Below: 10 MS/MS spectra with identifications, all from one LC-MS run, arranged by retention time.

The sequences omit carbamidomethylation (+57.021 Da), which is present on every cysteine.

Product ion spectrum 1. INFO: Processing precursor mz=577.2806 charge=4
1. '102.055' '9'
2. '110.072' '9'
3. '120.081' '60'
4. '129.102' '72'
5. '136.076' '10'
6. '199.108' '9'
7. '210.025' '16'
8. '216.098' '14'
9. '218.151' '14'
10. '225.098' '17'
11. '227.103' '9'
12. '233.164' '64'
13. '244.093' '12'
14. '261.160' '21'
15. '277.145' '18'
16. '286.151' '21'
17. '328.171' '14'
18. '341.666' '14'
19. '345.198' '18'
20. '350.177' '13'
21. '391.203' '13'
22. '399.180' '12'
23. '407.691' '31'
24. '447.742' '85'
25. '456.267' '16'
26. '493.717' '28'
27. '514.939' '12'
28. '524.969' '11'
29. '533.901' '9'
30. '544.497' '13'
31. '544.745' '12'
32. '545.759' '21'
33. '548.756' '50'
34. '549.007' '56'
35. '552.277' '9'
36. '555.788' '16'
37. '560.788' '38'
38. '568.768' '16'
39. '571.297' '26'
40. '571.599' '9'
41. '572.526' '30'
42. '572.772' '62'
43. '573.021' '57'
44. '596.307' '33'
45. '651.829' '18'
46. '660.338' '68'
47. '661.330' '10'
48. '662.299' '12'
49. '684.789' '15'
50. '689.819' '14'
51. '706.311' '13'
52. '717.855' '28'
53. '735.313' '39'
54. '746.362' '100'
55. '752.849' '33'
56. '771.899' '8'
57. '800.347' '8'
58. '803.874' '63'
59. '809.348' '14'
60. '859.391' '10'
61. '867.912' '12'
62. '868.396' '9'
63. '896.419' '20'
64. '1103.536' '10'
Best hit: RNGKDQDGDQAPEYRGRTEL with an M+1 precursor (99%)
Mods: none; Monoisotopic mass: 2304.0843 Da; Observed mass: 2305.093 Da (M+1 peak)
Peaks accounted for:
  746.36 y13++
  447.74 y7++
  660.34 y11++
  803.87 y14++
  572.77 precursor-NH3++++
  573.02 precursor-NH3++++ isotope
  560.79 y9++
  596.31 y10++
  407.69 b7++
  572.53 precursor-H2O++++
  493.72 b9++
  717.86 y12++
  571.30 b5+
  286.15 b5++
  651.83 y11-NH3++
  277.15 b5-H2O++
  456.27 b4+
  341.67 b6-NH3++
  216.10 internal DQ-CO
  328.17 b3+
  706.31 b13++
  350.18 b6++
  399.18 b7-NH3++
  867.91 y15++
  244.09 internal DQ
  136.08 imm. Y
  859.39 y15-NH3++
  1103.54 y9-NH3+
  227.10 internal PE
  102.06 imm. E
  199.11 internal PE-CO
  552.28 y9-NH3++

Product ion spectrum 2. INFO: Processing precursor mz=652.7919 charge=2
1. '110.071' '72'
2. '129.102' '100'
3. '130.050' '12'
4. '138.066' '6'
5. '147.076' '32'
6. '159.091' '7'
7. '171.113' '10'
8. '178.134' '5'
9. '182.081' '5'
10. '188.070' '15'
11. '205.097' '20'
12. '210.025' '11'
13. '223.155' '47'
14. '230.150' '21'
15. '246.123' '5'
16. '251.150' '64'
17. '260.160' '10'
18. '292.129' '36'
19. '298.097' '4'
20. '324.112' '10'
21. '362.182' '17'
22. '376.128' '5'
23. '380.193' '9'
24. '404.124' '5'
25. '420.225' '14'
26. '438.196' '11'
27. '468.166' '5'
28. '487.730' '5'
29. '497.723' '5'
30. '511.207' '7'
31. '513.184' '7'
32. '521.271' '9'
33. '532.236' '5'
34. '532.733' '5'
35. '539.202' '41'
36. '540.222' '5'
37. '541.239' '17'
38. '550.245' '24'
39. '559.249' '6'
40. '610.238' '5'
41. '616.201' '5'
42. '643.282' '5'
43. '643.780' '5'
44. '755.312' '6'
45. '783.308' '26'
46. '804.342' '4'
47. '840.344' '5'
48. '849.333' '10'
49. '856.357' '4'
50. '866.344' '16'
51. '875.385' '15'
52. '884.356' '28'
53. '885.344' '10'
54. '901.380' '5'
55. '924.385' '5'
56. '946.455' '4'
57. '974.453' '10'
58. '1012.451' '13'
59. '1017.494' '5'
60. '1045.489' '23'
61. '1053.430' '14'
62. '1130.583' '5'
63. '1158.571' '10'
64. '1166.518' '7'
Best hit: HLECNETKSW with an M+1 precursor (99%)
Mods: only the fixed ones; Monoisotopic mass: 1302.5663 Da; Observed mass: 1303.569 Da (M+1 peak)
Peaks accounted for:
  110.07 imm. H
  251.15 b2+
  223.16 a2+
  292.13 y2+
  884.36 b7+
  783.31 b6+
  550.25 b9++
  230.15 internal TK
  205.10 y1+
  362.18 b3-H2O+
  541.24 b9-H2O++
  866.34 b7-H2O+
  420.23 y3+
  1053.43 y8+
  1012.45 b8+
  380.19 b3+
  521.27 y4+
  159.09 imm. W
  1166.52 y9+
  755.31 a6+
  643.78 precursor-NH3++
  540.22 b4+
  497.72 b8-H2O++
  924.39 y7+
  643.28 precursor-H2O++
  404.12 internal ECN
  856.36 a7+

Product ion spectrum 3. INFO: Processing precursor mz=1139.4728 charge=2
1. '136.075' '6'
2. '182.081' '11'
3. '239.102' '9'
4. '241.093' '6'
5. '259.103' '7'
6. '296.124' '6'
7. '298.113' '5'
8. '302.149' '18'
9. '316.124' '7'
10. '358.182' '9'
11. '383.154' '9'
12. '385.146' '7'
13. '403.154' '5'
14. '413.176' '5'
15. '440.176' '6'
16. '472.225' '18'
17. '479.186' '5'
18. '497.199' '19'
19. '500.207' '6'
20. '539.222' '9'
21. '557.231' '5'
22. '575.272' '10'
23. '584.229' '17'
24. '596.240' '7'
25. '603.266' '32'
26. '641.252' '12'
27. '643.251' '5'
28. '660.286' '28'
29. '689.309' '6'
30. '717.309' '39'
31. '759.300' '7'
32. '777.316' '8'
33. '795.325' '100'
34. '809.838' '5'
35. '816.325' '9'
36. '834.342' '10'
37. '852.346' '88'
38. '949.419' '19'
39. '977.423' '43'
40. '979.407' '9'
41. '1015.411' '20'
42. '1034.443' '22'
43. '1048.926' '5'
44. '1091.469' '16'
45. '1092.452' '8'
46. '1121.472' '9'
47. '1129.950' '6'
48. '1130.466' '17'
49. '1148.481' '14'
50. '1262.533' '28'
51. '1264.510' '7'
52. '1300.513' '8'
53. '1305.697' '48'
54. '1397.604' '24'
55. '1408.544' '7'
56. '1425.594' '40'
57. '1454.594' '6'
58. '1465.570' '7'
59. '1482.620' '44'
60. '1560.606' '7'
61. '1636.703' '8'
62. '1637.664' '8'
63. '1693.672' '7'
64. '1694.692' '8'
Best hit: GGSRNMGGPYGGGNYGPGGSGGSGGY with an M+1 precursor (99%)
Mods: none; Monoisotopic mass: 2275.9301 Da; Observed mass: 2276.931 Da (M+1 peak)
Peaks accounted for:
  795.33 y10+
  852.35 y11+
  1482.62 b16+
  977.42 b10+
  1425.59 b15+
  717.31 b8+
  603.27 b6+
  660.29 b7+
  1262.53 b14+
  1397.60 a15+
  1034.44 b11+
  1015.41 y12+
  497.20 y6+
  472.23 b5+
  1130.47 precursor-NH3++
  584.23 y7+
  1091.47 b12+
  1148.48 b13+
  641.25 y8+
  182.08 y1+
  575.27 a6+
  834.34 y11-H2O+
  239.10 y2+
  358.18 b4+
  383.15 y4+
  1300.51 y16+
  777.32 y10-H2O+
  259.10 internal GGSG
  440.18 y5+
  296.12 y3+
  689.31 a8+
  136.08 imm. Y
  479.19 y6-H2O+
  809.84 b18-H2O++
  413.18 internal PGGSGG

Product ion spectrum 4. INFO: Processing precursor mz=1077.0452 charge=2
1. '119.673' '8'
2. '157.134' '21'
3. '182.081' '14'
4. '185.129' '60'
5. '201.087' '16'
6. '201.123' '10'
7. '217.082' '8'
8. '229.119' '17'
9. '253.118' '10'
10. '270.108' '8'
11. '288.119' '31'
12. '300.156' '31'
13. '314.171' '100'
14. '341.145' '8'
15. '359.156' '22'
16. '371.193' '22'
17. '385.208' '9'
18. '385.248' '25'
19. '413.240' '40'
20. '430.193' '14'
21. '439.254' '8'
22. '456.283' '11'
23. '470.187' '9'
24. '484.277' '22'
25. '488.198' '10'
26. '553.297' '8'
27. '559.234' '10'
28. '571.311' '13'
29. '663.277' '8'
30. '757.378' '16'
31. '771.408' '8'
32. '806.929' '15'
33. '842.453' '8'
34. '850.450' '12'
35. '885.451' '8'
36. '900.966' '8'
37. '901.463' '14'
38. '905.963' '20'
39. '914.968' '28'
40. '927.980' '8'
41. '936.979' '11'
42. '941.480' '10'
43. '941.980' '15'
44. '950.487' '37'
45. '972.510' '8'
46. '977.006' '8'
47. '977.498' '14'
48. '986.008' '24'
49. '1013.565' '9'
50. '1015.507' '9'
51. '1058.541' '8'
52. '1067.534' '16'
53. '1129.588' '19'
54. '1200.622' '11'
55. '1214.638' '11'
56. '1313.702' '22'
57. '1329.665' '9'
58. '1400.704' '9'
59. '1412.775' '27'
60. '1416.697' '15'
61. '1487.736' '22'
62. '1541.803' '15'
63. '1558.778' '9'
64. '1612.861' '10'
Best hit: LAEVASGEKKNSVVEASEAAY with an M+1 precursor (99%)
Mods: none; Monoisotopic mass: 2151.0695 Da; Observed mass: 2152.076 Da (M+1 peak)
Peaks accounted for:
  314.17 b3+
  185.13 b2+
  413.24 b4+
  950.49 b19++
  300.16 internal AEV
  288.12 internal EAS
  914.97 b18++
  1412.78 b14+
  986.01 b20++
  359.16 internal ASEA
  371.19 internal AEVA
  1313.70 b13+
  484.28 b5+
  157.13 a2+
  905.96 b18-H2O++
  229.12 internal EV
  757.38 b8+
  201.09 internal AE
  1067.53 precursor-H2O++
  806.93 b16++
  1541.80 b15+
  941.98 b19-NH3++
  977.50 b20-NH3++
  182.08 y1+
  571.31 b6+
  850.45 b17++
  456.28 a5+
  1214.64 b12+
  1612.86 b16+
  201.12 internal EV-CO
  941.48 b19-H2O++
  253.12 y2+
  1013.57 b10+
  217.08 internal SE
  771.41 b15++
  977.01 b20-H2O++
  553.30 b6-H2O+
  270.11 internal EAS-H2O

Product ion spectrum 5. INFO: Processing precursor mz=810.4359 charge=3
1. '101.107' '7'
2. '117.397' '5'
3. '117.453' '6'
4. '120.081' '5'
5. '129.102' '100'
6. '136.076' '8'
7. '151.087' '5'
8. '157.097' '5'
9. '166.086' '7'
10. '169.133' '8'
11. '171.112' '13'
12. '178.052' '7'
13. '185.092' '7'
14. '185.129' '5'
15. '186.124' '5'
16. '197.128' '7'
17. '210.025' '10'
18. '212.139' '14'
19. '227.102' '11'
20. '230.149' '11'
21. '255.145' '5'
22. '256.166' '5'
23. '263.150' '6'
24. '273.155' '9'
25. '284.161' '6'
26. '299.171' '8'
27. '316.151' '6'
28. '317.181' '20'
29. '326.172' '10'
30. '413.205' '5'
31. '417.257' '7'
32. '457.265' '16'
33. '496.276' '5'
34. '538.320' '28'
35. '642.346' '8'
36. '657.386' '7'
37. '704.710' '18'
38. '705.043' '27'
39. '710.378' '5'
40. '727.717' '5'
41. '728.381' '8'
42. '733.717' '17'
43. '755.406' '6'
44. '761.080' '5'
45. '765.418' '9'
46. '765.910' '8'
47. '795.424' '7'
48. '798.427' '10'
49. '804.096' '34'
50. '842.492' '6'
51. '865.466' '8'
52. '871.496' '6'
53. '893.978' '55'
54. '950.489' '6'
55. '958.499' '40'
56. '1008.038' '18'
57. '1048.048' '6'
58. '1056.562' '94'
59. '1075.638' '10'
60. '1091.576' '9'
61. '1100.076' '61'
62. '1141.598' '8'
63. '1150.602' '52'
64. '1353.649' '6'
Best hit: KTSPVEGLSGNPADLEKRRQVF with an M+1 precursor (99%)
Mods: none; Monoisotopic mass: 2427.2870 Da; Observed mass: 2428.286 Da (M+1 peak)
Peaks accounted for:
  1056.56 y19++
  1100.08 y20++
  893.98 y16++
  1150.60 y21++
  958.50 y17++
  804.10 precursor-H2O+++
  538.32 y8++
  705.04 y19+++ isotope
  317.18 b3+
  1008.04 y18++
  704.71 y19+++
  733.72 y20+++
  212.14 b2-H2O+
  171.11 internal GL
  230.15 b2+
  326.17 internal PVE
  1075.64 y8+
  765.42 y13++
  299.17 b3-H2O+
  169.13 internal PV-CO
  642.35 b6+
  865.47 y15++
  1141.60 y21-H2O++
  728.38 y12-NH3++
  197.13 internal PV
  795.42 b8-NH3+
  417.26 y6++
  185.09 internal SP
  166.09 y1+
  101.11 a1+
  284.16 internal SPV
  1048.05 y19-NH3++
  1353.65 b14+
  157.10 internal SP-CO
  120.08 imm. F
  496.28 b5-NH3+
  413.21 internal SPVE

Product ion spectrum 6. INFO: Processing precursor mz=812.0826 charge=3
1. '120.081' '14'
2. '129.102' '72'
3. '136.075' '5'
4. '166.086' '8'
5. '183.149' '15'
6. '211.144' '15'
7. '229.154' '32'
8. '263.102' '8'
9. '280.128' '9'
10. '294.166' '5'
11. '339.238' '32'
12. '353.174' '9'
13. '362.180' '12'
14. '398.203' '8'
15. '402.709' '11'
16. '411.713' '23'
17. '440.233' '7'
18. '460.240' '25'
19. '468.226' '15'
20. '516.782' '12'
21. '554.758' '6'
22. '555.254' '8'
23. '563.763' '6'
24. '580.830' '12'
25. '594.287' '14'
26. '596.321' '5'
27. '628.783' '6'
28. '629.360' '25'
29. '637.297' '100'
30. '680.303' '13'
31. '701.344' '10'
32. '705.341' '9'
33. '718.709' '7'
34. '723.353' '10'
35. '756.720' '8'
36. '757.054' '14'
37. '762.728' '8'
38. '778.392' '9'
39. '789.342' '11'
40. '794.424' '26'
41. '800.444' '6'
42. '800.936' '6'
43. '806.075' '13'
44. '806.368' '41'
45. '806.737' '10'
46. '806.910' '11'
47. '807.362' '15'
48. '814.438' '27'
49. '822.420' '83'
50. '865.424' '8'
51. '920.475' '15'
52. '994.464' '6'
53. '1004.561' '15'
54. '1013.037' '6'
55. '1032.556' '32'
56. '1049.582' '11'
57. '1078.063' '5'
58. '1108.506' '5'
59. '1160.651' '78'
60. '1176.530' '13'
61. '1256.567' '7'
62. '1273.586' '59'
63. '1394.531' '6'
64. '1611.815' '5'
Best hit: HRSGSPTVPIKPPCIPN[Deamidated]GKENF with an M+1 precursor (90%)
Mods: deamidation on N17; Monoisotopic mass: 2432.2271 Da; Observed mass: 2433.226 Da (M+1 peak)
Peaks accounted for:
  637.30 y11++
  822.42 b8+
  1160.65 b11+
  1273.59 y11+
  806.37 y7+
  339.24 internal PIK
  1032.56 b10+
  814.44 b15++
  794.42 a8+
  629.36 b12++
  460.24 b9++
  411.71 b8++
  211.14 internal PI
  920.48 b17++
  1004.56 a10+
  468.23 internal PPCI
  183.15 internal PI-CO
  120.08 imm. F
  594.29 y5+
  680.30 internal PPCIPN[Deamidated]
  1176.53 y10+
  806.08 precursor-NH3+++
  516.78 b10++
  362.18 b7++
  580.83 b11++
  402.71 b8-H2O++
  789.34 y7-NH3+
  723.35 b7+
  701.34 y12++
  280.13 y2+
  353.17 b7-H2O++
  705.34 b7-H2O+
  166.09 y1+
  398.20 internal PN[Deamidated]GK
  263.10 y2-NH3+
  1256.57 y11-NH3+
  628.78 y11-NH3++
  1013.04 b19++
  1611.82 y14+
  294.17 b2+

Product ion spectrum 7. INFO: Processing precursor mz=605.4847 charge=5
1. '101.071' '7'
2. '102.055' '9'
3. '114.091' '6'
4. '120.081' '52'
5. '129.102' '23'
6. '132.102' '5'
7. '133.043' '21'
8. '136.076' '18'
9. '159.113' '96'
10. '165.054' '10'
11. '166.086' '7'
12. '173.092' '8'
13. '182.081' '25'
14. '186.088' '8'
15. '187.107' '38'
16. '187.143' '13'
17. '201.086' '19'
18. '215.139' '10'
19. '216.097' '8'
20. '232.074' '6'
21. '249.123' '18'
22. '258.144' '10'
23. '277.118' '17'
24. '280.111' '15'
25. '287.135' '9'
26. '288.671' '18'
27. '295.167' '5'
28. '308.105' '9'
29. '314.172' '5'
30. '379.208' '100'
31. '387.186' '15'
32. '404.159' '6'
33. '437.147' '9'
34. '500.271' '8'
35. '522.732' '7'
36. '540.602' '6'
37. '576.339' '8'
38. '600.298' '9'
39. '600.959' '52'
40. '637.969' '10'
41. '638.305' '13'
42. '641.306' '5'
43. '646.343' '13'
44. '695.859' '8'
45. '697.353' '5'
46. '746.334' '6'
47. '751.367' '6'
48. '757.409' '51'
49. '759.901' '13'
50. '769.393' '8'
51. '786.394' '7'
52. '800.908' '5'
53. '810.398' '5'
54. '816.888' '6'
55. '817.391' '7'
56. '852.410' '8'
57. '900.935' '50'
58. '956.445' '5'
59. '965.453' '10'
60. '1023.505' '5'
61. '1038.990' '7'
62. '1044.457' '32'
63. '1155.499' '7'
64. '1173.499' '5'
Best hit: SVAEITNACFEPANQMVKCDPRHGKY with an M+1 precursor (90%)
Mods: only the fixed ones; Monoisotopic mass: 3021.3895 Da; Observed mass: 3022.387 Da (M+1 peak)
Peaks accounted for:
  379.21 y6++
  159.11 a2+
  120.08 imm. F
  600.96 y15+++
  757.41 y6+
  900.94 y15++
  187.11 b2+
  182.08 y1+
  133.04 imm. C(cam)
  201.09 internal AE
  249.12 internal FE-CO
  136.08 imm. Y
  277.12 internal FE
  387.19 b4+
  280.11 internal CF-CO
  187.14 internal IT-CO
  258.14 b3+
  215.14 internal IT
  965.45 y16++
  437.15 internal CFE
  287.14 internal TNA
  102.06 imm. E
  308.11 internal CF
  576.34 internal PRHGK
  852.41 y14++
  173.09 internal AE-CO
  186.09 internal NA
  500.27 b5+
  216.10 internal TN
  101.07 imm. Q
  786.39 b8+
  1038.99 y17++
  817.39 y13++ isotope
  232.07 internal AC
  404.16 internal KCD
  816.89 y13++
  746.33 y18+++
  697.35 b7-H2O+
  314.17 internal AEI
  641.31 internal PANQMV
  956.45 y16-H2O++

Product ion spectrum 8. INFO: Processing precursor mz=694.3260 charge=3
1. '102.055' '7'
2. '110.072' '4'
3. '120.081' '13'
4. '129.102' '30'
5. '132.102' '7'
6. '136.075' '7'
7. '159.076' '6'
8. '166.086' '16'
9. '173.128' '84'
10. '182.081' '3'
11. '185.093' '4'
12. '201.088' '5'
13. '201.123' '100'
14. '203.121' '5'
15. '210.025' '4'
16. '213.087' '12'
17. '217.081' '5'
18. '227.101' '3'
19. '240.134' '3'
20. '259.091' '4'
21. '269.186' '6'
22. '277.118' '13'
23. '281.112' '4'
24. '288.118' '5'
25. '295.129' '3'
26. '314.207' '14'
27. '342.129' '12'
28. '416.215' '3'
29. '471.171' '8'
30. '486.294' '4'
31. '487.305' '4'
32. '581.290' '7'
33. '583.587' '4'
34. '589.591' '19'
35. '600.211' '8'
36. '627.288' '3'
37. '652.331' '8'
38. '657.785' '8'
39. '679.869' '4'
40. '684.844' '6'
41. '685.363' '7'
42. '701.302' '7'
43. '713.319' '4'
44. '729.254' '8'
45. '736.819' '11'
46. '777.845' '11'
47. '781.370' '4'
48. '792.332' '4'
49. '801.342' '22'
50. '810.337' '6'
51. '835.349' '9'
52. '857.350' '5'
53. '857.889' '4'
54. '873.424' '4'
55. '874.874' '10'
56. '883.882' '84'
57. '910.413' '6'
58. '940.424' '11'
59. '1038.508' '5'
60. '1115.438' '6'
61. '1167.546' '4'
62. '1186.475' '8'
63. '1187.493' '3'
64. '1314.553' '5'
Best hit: SLIPDEEEEKEEAKSAEF with an M+1 precursor (99%)
Mods: none; Monoisotopic mass: 2078.9532 Da; Observed mass: 2079.956 Da (M+1 peak)
Peaks accounted for:
  201.12 b2+
  883.88 y15++
  173.13 a2+
  589.59 y15+++
  166.09 y1+
  314.21 b3+
  277.12 y2-H2O+
  120.08 imm. F
  213.09 internal PD
  342.13 internal PDE
  777.85 y13++
  940.42 y16++
  874.87 y15-H2O++
  835.35 y14++
  471.17 internal PDEE
  729.25 internal PDEEEE
  600.21 internal PDEEE
  652.33 y6+
  581.29 y5+
  102.06 imm. E
  910.41 y8+
  159.08 internal SA
  1038.51 y9+
  288.12 internal SAE
  201.09 internal EA
  781.37 y7+
  1167.55 y10+
  259.09 internal EE
  185.09 internal PD-CO
  713.32 y12++
  295.13 y2+
  627.29 y16+++
  416.22 internal EAKS

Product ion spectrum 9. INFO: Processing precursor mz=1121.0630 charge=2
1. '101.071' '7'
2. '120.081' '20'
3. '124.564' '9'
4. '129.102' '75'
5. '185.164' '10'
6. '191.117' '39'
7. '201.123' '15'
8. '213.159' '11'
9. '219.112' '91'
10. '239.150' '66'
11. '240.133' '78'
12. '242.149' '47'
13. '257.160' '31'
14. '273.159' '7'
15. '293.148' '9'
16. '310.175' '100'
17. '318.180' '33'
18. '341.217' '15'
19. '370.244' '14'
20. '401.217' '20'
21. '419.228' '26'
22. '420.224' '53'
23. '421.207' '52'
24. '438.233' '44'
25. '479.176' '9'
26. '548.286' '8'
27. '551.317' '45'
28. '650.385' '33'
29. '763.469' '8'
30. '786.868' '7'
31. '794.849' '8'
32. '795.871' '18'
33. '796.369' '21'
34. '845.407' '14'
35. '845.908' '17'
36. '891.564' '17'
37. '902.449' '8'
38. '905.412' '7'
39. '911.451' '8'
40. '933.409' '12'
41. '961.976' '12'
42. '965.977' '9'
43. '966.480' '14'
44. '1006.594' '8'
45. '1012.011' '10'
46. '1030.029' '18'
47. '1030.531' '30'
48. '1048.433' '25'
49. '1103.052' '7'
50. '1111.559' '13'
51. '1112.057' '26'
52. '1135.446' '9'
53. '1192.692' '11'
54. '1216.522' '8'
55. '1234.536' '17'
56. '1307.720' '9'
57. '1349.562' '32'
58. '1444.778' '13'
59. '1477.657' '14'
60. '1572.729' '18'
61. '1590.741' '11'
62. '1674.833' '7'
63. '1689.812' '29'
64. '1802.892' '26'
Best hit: AFVTFDDHDSVDKIVIQKY with an M+1 precursor (99%)
Mods: none; Monoisotopic mass: 2239.1161 Da; Observed mass: 2240.111 Da (M+1 peak)
Peaks accounted for:
  310.18 y2+
  219.11 b2+
  420.22 y3-H2O+
  421.21 y3-NH3+
  242.15 internal IQ
  551.32 y4+
  438.23 y3+
  191.12 a2+
  318.18 b3+
  650.39 y5+
  1349.56 b12+
  257.16 internal QK
  1030.53 b18++ isotope
  1689.81 b15+
  1112.06 precursor-NH3++
  1802.89 b16+
  419.23 b4+
  1048.43 b9+
  796.37 b14++ isotope
  120.08 imm. F
  401.22 b4-H2O+
  795.87 b14++
  1030.03 b18++
  1572.73 b14-H2O+
  891.56 y7+
  1234.54 b11+
  845.91 b15++ isotope
  201.12 internal VT
  341.22 internal VIQ
  1477.66 b13+
  370.24 internal IQK
  845.41 b15++
  966.48 b17++ isotope
  1111.56 precursor-H2O++
  1444.78 y12+
  933.41 b8+
  961.98 y16++
  1192.69 y10+
  213.16 internal IV
  1590.74 b14+
  185.16 internal IV-CO
  965.98 b17++
  479.18 internal TFDD
  293.15 y2-NH3+
  1307.72 y11+
  1216.52 b11-H2O+
  548.29 b5-H2O+
  763.47 y6+
  902.45 y15-H2O++
  1006.59 y8+
  911.45 y15++
  786.87 b14-H2O++
  1674.83 y14+
  101.07 imm. Q
  905.41 a8+

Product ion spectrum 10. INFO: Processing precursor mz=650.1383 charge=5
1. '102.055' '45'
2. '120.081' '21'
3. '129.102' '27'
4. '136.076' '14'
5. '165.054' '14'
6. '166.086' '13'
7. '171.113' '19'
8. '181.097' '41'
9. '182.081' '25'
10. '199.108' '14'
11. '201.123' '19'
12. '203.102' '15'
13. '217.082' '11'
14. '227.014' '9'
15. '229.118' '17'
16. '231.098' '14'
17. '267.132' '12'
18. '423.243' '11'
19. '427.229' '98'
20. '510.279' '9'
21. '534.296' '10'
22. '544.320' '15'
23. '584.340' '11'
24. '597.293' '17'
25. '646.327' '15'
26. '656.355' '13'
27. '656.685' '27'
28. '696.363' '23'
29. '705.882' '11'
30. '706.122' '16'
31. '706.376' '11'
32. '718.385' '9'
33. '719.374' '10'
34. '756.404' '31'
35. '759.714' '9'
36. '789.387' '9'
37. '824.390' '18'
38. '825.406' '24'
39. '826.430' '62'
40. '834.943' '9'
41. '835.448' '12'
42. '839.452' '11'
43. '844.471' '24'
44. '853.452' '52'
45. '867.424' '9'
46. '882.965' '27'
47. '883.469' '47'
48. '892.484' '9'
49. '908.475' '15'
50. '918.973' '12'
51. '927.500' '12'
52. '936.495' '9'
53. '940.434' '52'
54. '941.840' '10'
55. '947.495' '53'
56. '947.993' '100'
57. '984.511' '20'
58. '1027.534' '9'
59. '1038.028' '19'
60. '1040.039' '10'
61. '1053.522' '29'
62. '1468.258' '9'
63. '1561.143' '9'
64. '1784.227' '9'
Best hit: SETGAGKHVPRAVFVDLEPTVIDEVRTGTY with an M+3 precursor (90%)
Mods: none; Monoisotopic mass: 3242.6572 Da; Observed mass: 3245.655 Da (M+3 peak)
Peaks accounted for:
  947.99 b18++ isotope
  826.43 b16++
  947.50 b18++
  940.43 y8+
  883.47 b17++ isotope
  102.06 imm. E
  1053.52 y9+
  882.97 b17++
  182.08 y1+
  825.41 y7+
  696.36 y6+
  120.08 imm. F
  1038.03 b20-NH3++
  597.29 y5+
  136.08 imm. Y
  217.08 b2+
  719.37 b14++
  867.42 b9+

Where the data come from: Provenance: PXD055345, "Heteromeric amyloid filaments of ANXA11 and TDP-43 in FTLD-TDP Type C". Source species: Homo sapiens. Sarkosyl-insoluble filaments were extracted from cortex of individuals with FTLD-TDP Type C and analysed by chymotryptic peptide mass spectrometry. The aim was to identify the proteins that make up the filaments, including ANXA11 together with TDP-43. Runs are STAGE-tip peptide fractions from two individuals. The sample: material: prefrontal cortex, sarkosyl-insoluble filament extract; clinical group: FTLD-TDP type C; extract: sarkosyl-insoluble, chymotrypsin digest; fraction: 1. Cleavage enzyme: chymotrypsin. Tandem mass spectra were obtained on Q Exactive Plus by means of HCD fragmentation.